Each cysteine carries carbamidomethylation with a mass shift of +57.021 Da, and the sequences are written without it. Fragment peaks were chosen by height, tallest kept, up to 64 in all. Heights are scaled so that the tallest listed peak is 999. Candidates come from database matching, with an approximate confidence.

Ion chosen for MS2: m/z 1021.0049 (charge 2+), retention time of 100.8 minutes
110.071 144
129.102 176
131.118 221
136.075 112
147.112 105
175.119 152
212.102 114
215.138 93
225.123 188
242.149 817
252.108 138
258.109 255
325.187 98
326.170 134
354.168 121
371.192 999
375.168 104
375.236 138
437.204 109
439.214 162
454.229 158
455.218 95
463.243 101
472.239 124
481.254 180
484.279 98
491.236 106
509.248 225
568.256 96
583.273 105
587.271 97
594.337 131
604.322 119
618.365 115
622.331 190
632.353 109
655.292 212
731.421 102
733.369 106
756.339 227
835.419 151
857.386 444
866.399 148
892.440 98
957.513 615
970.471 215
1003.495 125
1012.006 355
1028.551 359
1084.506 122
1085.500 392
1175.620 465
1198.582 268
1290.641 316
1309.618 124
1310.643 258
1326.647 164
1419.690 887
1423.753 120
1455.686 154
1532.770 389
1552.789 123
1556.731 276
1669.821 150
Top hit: EKNHIEDFAPEVAWVTR
Certainty: very strong
Modifications: none
Monoisotopic mass: 2040.0065 Da
Matched intensity: 43%
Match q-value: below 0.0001
Source protein: Bifunctional glutamate/proline--tRNA ligase (Eprs1, Q8CGC7)
Location: 1090-1106
Residues the ladder does not order: E1-K2, P10-E11, A13-W14, V15-T16
Assigned peaks: 110.071 immonium H, 175.119 y1, 326.170 int PEV, 375.236 y3, 481.254 a4, 491.236 b4-H2O, 509.248 b4, 594.337 a5, 604.322 b5-H2O, 622.331 b5, 632.353 y5, 731.421 y6, 733.369 b6-H2O, 835.419 y14 2+, 866.399 b7, 892.440 y15 2+, 957.513 y8, 1012.006 p-H2O 2+, 1028.551 y9, 1084.506 b9, 1175.620 y10, 1290.641 y11, 1419.690 y12, 1532.770 y13, 1669.821 y14
Likely interfering peptide: IQEITEQLDITTSEYEK (2+, m/z 1020.50): 147.112 y1, 242.149 b2, 371.192 b3, 484.279 b4, 655.292 y5, 756.339 y6, 857.386 y7, 970.471 y8, 1085.500 y9, 1198.582 y10, 1326.647 y11, 1455.686 y12, 1556.731 y13

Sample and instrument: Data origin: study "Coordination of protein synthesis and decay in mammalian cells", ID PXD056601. The sample comes from Mus musculus. FASP digestion (TCEP reduction, iodoacetamide alkylation, trypsin/LysC), C18 StageTip desalting; nanoLC on 50 cm C18 column, 150 min gradient, Orbitrap Exploris 480, data-dependent HCD acquisition, label-free quantification. Digest: trypsin. Fragmentation: HCD; instrument: Orbitrap Exploris 480.